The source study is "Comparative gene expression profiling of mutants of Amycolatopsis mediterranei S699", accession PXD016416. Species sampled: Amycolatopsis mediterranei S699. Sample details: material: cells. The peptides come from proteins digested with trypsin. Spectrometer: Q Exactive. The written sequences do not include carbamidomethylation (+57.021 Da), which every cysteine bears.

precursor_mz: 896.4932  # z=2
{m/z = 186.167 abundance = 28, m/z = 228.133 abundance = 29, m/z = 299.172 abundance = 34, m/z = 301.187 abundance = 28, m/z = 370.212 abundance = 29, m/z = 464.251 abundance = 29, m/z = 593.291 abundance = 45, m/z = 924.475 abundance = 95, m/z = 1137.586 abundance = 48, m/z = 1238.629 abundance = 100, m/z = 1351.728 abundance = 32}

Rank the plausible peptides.
AALNALTNVFALEYGPK, 90%

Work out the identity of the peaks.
{"228.13": "internal LN", "299.17": "internal ALN", "301.19": "y3", "370.21": "b4", "464.25": "y4", "593.29": "y5", "924.48": "y8", "1137.59": "y10", "1238.63": "y11", "1351.73": "y12"}

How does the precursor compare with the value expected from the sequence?
Calculated m/z 896.4856 implies an error of +8.5 ppm.